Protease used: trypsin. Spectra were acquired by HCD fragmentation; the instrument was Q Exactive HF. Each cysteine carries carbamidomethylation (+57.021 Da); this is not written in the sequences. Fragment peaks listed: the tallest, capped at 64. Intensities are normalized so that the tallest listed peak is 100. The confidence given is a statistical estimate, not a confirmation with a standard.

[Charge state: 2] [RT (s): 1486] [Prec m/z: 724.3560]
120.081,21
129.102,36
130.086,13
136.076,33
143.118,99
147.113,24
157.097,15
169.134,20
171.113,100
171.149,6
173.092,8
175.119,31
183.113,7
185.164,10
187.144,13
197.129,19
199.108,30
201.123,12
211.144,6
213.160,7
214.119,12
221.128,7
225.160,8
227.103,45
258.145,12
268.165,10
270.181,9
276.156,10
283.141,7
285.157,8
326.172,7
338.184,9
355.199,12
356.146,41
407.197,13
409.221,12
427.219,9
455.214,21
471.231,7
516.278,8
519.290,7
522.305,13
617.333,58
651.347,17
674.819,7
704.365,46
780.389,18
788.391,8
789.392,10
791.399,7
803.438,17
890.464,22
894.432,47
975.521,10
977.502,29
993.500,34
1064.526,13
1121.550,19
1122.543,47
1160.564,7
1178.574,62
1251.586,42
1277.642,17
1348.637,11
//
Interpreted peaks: 175.119 = y1+ +R, 338.184 = y2+ +Y, 409.221 = y3+ +A, 522.305 = y4+ +L, 651.347 = y5+ +E, 780.389 = y6+ +E, 894.432 = y7+ +N, 993.500 = y8+ +V, 1122.543 = y9+ +E, 1251.586 = y10+ +E, 1348.637 = y11+ +P, 674.819 = y11++, 197.129 = b2+ +VP, 326.172 = b3+ +E, 455.214 = b4+ +E, 169.134 = a2+, 427.219 = a4+, 356.146 = int(PEE), 136.076 = Y immonium
Ranking: {"VPEEVNEELAYR": "99%"}
Modifications: none
Error: -1.1 ppm
Intensity explained: 33%
Observed mass: 1446.697 Da
Residues whose order the peaks leave open: none